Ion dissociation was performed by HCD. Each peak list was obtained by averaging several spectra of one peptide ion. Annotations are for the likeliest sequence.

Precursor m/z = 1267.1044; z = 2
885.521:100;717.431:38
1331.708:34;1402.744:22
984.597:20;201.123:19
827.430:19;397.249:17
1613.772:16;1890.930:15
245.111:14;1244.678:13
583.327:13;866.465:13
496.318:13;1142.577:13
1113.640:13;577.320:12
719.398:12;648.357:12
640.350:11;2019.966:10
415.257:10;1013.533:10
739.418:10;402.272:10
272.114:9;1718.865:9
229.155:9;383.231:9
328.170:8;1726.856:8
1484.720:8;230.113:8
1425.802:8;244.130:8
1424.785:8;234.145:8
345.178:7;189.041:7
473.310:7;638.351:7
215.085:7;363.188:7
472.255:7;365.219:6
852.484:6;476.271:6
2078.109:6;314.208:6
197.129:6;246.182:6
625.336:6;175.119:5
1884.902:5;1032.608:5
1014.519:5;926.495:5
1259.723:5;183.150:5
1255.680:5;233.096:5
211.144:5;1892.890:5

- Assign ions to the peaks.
  234.145 y2 +SK; 363.188 y3 +E; 476.271 y4 +I; 577.320 y5 +T; 648.357 y6 +A; 719.398 y7 +A; 866.465 y8 +F; 1013.533 y9 +F; 1142.577 y10 +E; 1484.720 y13 +DNI; 1613.772 y14 +E; 1726.856 y15 +I; 233.096 b2 +MT; 345.178 y3-H2O; 215.085 b2-H2O; 328.170 b3-H2O; 244.130 internal AAT

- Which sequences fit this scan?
  MTLSTDGTIEDNIEFFAATIESK (confidence 99%)

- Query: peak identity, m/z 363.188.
  m/z: 363.188 | Ion: y3 | Description: the last 3 residues (ESK), charge 1+